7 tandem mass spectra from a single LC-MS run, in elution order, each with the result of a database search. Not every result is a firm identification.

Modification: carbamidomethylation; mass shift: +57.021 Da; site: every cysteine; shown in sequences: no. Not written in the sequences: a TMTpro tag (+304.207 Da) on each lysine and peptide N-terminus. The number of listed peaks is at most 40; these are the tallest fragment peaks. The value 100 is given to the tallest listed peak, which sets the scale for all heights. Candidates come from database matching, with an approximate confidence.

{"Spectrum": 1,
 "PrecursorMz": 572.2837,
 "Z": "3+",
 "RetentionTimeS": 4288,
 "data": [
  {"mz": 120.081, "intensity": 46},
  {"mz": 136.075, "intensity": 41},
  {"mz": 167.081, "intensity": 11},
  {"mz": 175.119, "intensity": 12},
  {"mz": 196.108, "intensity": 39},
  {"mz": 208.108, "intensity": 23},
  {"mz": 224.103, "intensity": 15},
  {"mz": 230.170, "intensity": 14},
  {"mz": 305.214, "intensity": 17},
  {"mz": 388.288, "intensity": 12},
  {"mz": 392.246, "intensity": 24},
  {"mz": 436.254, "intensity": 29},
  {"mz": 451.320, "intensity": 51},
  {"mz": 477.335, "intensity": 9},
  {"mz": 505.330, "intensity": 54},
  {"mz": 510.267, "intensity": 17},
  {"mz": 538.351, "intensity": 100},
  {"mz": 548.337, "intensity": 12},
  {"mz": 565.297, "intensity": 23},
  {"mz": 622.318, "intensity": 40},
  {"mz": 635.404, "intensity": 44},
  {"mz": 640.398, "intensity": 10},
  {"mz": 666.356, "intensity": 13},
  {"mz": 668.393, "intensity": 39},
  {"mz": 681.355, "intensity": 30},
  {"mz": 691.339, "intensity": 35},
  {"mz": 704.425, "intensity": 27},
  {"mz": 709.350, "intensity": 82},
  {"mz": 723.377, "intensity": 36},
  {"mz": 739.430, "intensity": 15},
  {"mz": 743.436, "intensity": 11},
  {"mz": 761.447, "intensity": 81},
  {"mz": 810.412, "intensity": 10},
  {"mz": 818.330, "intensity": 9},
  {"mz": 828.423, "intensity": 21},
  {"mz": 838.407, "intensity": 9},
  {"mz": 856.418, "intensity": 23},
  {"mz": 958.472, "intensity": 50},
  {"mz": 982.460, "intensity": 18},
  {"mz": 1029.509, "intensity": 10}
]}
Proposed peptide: MEGSFGS(+79.97)PSK, very strong, 99%
Protein's organism: Mus musculus; Neutral mass: 1713.829 Da
Interpreted peaks:
m/z 538.351: y2
m/z 709.350: b4
m/z 761.447: y5-98
m/z 451.320: y1
m/z 120.081: imm(F)
m/z 635.404: y3
m/z 622.318: b3
m/z 691.339: b4-18
m/z 681.355: a4
m/z 436.254: b1
m/z 704.425: y4-98
m/z 856.418: b5
m/z 565.297: b2
m/z 828.423: a5
m/z 982.460: b7-98
m/z 305.214: cleaved tag
m/z 838.407: b5-18

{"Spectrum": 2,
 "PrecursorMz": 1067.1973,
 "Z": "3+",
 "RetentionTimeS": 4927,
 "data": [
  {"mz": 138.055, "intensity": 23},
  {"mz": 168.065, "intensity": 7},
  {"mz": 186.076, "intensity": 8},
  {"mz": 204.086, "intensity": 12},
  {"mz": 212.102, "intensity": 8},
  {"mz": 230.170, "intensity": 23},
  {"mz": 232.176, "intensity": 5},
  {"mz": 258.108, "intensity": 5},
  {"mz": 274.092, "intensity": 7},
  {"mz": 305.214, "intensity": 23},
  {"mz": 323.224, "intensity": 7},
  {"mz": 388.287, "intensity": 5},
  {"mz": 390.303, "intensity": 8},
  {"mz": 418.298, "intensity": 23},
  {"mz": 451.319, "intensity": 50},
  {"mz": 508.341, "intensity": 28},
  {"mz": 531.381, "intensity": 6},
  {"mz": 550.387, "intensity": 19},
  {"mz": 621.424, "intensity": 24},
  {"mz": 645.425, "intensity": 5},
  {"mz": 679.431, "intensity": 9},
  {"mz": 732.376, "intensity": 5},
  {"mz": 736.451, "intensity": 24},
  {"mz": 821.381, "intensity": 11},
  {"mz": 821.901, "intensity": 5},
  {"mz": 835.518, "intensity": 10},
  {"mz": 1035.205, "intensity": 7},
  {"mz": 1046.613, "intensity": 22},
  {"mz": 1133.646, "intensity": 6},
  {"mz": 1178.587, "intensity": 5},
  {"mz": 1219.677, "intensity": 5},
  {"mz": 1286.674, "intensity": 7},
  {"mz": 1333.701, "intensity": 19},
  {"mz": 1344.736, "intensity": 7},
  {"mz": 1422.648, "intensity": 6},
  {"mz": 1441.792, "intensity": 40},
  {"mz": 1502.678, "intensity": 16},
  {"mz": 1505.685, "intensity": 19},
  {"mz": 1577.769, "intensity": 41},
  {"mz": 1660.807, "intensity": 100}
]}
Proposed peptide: LLNSTNRDDEDT(+79.97)PPNSPNVDLGK, very strong, 98%
Protein's organism: Mus musculus; Neutral mass: 3198.570 Da
Interpreted peaks:
m/z 1660.807: b12-98
m/z 451.319: y1
m/z 1577.769: b11
m/z 1441.792: y11
m/z 508.341: y2
m/z 736.451: y4
m/z 621.424: y3
m/z 305.214: cleaved tag
m/z 418.298: b1
m/z 1046.613: y7
m/z 1333.701: b9
m/z 835.518: y5
m/z 212.102: internal-PN
m/z 390.303: a1
m/z 1344.736: y10
m/z 1133.646: y8
m/z 531.381: b2
m/z 645.425: b3

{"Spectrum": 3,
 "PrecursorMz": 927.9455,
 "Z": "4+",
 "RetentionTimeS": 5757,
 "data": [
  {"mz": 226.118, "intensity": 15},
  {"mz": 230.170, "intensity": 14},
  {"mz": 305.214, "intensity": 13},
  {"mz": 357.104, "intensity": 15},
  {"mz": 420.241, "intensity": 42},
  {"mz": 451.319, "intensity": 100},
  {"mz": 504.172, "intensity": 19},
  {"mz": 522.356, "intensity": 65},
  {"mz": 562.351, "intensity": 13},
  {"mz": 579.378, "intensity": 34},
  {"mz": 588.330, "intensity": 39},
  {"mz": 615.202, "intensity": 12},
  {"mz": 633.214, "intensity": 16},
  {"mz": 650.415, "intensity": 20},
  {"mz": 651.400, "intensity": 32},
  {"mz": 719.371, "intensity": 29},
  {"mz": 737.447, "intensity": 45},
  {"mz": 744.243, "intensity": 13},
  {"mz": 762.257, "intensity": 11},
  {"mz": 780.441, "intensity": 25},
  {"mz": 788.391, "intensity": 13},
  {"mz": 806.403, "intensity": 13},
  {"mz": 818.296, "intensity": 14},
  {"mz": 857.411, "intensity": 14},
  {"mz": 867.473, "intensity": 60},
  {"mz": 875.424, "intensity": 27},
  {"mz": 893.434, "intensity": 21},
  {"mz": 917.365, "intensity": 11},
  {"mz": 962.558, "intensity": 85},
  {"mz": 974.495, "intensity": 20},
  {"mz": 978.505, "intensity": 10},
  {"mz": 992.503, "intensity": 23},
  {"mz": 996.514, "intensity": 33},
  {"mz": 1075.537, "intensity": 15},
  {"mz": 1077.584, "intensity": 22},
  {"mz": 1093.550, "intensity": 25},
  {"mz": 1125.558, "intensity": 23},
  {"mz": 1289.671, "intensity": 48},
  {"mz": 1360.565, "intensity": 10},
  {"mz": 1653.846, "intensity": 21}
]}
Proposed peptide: DPAMSSVTLT(+79.97)PPTS(+79.97)PEEVQTVDPQSAQK, moderate, 70% / DPAMSSVTLT(+79.97)PPT(+79.97)SPEEVQTVDPQSAQK, very weak, 10% / DPAMSSVTLT(+79.97)PPTSPEEVQT(+79.97)VDPQSAQK, very weak, 10% / DPAMSSVTLTPPT(+79.97)S(+79.97)PEEVQTVDPQSAQK, very weak, 5%
The fragments leave the site open.
Protein's organism: Mus musculus; Neutral mass: 3707.753 Da
Interpreted peaks, taking the likeliest candidate:
m/z 451.319: y1
m/z 962.558: y6
m/z 1289.671: b10-98
m/z 737.447: y4
m/z 420.241: b1
m/z 588.330: b3
m/z 579.378: y2
m/z 719.371: b4
m/z 875.424: b6-18
m/z 1093.550: b8
m/z 992.503: b7
m/z 1077.584: y7
m/z 893.434: b6
m/z 650.415: y3
m/z 974.495: b7-18
m/z 226.118: internal-PQ
m/z 1075.537: b8-18
m/z 305.214: cleaved tag
m/z 806.403: b5
m/z 788.391: b5-18
m/z 562.351: y2-17

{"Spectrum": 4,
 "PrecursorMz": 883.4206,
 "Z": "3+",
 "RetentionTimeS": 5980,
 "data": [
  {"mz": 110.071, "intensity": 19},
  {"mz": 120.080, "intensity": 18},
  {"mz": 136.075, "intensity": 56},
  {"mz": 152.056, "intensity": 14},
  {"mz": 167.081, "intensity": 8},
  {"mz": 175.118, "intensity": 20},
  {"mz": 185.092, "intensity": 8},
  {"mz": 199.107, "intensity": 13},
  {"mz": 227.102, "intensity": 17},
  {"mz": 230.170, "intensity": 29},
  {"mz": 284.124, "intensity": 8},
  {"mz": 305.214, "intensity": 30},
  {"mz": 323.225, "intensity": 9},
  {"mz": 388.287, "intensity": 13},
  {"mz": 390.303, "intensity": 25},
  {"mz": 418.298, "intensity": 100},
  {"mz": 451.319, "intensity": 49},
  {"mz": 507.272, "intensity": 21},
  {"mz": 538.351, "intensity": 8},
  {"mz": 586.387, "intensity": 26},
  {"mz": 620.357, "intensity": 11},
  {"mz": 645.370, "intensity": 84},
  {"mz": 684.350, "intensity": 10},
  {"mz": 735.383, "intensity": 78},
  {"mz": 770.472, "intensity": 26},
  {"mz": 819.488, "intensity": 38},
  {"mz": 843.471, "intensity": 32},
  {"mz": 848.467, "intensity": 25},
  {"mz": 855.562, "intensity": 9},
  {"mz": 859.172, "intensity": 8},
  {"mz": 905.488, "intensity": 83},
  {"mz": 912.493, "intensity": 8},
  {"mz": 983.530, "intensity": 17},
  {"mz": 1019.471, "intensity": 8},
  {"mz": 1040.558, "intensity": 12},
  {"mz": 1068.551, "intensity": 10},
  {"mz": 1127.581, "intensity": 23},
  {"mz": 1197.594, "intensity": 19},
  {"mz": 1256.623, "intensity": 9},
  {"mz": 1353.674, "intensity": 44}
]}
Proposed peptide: SDLDLGYEPEGSAS(+79.97)PTPPYLR, strong, 95%
Protein's organism: Mus musculus; Neutral mass: 2647.240 Da
Interpreted peaks:
m/z 645.370: y5
m/z 905.488: b6
m/z 735.383: b4
m/z 136.075: imm(Y)
m/z 1353.674: y13-98
m/z 843.471: y7
m/z 305.214: cleaved tag
m/z 848.467: b5
m/z 1127.581: y11-98
m/z 507.272: b2
m/z 175.118: y1
m/z 1197.594: b8
m/z 227.102: internal-EP
m/z 983.530: y9-98
m/z 199.107: internal-PT
m/z 1040.558: a7
m/z 620.357: b3
m/z 1068.551: b7
m/z 1256.623: y12-98
m/z 912.493: y8-98
m/z 284.124: internal-PEG

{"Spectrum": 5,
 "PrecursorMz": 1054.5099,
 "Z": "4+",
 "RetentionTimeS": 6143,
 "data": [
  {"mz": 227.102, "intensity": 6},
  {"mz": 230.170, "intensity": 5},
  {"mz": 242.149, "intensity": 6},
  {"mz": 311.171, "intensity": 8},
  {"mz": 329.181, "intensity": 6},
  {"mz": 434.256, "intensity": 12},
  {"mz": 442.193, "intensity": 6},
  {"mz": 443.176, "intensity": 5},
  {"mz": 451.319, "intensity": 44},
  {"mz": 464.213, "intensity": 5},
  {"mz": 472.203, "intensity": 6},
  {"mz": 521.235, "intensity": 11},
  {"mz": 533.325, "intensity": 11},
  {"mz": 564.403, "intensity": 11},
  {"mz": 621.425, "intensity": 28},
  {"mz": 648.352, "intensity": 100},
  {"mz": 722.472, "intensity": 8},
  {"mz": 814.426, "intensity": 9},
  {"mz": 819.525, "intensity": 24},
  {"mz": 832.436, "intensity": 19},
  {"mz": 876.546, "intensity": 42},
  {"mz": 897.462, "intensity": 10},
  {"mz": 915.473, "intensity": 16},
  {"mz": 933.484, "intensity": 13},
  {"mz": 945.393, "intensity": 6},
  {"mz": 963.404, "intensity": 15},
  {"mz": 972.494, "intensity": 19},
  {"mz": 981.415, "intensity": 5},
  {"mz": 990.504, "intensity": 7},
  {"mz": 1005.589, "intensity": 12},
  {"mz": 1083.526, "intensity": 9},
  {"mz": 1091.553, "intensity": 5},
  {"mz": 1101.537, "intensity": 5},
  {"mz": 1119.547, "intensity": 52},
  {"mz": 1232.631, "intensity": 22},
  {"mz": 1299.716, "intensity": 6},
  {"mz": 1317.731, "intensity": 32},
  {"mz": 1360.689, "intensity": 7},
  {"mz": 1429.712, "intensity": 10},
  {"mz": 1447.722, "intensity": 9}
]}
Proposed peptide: EVDPSTGELQSLQMPES(+79.97)EGPSSLDPSQEGPTGLK, very weak, 30% / EVDPSTGELQSLQMPESEGPS(+79.97)SLDPSQEGPTGLK, very weak, 30% / EVDPSTGELQSLQMPESEGPSS(+79.97)LDPSQEGPTGLK, very weak, 30%
The fragments leave the site open.
Protein's organism: Mus musculus; Neutral mass: 4214.010 Da
Interpreted peaks, taking the likeliest candidate:
m/z 648.352: b3
m/z 1119.547: b8
m/z 451.319: y1
m/z 876.546: y6
m/z 1317.731: y10
m/z 621.425: y3
m/z 819.525: y5
m/z 1232.631: b9
m/z 972.494: b7-18
m/z 832.436: b5
m/z 915.473: b6-18
m/z 933.484: b6
m/z 434.256: b1
m/z 1005.589: y7
m/z 533.325: b2
m/z 564.403: y2
m/z 1429.712: b11-18
m/z 1447.722: b11
m/z 814.426: b5-18
m/z 722.472: y4
m/z 311.171: internal-LQS-18
m/z 990.504: b7
m/z 1360.689: b10
m/z 472.203: internal-PSTGE
m/z 329.181: internal-LQS
m/z 242.149: internal-LQ
m/z 1299.716: y10-18
m/z 442.193: internal-PSQE
m/z 227.102: internal-PE
m/z 1091.553: a8
m/z 1101.537: b8-18

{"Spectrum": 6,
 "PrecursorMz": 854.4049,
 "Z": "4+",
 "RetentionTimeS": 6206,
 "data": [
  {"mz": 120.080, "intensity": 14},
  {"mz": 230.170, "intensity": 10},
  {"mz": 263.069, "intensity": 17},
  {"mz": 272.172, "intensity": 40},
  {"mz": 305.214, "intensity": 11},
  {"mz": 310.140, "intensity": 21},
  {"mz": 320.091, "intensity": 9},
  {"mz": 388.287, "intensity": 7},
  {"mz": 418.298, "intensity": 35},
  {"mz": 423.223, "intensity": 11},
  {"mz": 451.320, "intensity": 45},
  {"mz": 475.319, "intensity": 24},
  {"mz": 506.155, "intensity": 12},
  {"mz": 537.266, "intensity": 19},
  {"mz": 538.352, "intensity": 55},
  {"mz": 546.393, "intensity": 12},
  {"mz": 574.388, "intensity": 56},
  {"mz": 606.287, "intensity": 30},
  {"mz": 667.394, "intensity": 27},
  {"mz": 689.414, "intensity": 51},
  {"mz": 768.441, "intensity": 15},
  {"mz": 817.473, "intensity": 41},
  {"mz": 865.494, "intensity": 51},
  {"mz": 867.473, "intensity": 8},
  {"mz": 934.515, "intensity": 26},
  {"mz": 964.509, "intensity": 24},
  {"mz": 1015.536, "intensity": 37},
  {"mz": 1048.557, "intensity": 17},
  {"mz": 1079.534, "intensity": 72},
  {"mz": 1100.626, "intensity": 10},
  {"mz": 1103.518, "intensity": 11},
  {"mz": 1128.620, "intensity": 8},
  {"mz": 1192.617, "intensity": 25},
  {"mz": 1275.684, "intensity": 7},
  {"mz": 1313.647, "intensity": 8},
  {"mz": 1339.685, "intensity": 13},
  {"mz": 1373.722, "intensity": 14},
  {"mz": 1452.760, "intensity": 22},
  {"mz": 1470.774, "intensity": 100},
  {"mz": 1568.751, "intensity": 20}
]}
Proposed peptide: LGVDQM(+15.99)DLFGDM(+15.99)STPPDLNS(+79.97)PTESK, very strong, 99%
Protein's organism: Mus musculus; Neutral mass: 3413.590 Da
Interpreted peaks:
m/z 1470.774: y11-98
m/z 1079.534: b7
m/z 574.388: b3
m/z 538.352: y2
m/z 689.414: b4
m/z 865.494: y5
m/z 451.320: y1
m/z 817.473: b5
m/z 1015.536: b7-64
m/z 418.298: b1
m/z 667.394: y3
m/z 934.515: y6-98
m/z 1192.617: b8
m/z 475.319: b2
m/z 964.509: b6
m/z 310.140: internal-PPD
m/z 1568.751: y11
m/z 537.266: internal-PPDLN
m/z 263.069: internal-M(+15.99)D
m/z 1048.557: y7-98
m/z 768.441: y4
m/z 1373.722: y10-98
m/z 120.080: imm(F)
m/z 1339.685: b9
m/z 506.155: internal-DQM(+15.99)D
m/z 546.393: a3
m/z 423.223: internal-PPDL
m/z 305.214: cleaved tag
m/z 320.091: internal-GDM(+15.99)
m/z 1128.620: b8-64
m/z 1275.684: b9-64

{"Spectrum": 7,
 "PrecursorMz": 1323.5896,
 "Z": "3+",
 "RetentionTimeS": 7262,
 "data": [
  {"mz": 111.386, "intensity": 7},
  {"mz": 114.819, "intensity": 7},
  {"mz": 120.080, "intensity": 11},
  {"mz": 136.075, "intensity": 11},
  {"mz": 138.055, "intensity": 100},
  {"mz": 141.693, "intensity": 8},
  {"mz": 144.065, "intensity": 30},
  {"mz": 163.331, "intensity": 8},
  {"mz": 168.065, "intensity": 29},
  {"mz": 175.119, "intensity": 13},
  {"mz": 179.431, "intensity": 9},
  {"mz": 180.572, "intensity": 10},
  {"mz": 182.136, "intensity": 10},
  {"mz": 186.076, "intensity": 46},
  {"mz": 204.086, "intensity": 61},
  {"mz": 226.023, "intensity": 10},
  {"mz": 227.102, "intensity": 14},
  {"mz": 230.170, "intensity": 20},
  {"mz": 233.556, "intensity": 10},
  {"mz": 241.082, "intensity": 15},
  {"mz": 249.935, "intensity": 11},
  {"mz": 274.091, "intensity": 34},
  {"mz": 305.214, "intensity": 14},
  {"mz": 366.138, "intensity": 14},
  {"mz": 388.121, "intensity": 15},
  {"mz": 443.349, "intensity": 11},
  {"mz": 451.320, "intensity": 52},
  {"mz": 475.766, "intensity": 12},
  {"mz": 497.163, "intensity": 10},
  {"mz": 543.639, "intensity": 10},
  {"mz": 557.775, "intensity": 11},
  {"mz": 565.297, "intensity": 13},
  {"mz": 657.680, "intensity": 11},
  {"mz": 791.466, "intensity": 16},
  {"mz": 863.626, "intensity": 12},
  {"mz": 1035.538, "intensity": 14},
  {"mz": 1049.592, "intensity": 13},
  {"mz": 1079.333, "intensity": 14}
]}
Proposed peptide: not identified
Neutral mass: 3967.747 Da

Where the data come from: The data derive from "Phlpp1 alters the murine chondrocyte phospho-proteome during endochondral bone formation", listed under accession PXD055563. Material from Mus musculus was analysed. Recorded for this sample: material: chondrocytes; extract: phosphopeptide enriched (Fe-NTA); fraction: 11. Proteins were cut into peptides with trypsin. Acquired on Orbitrap Fusion Lumos.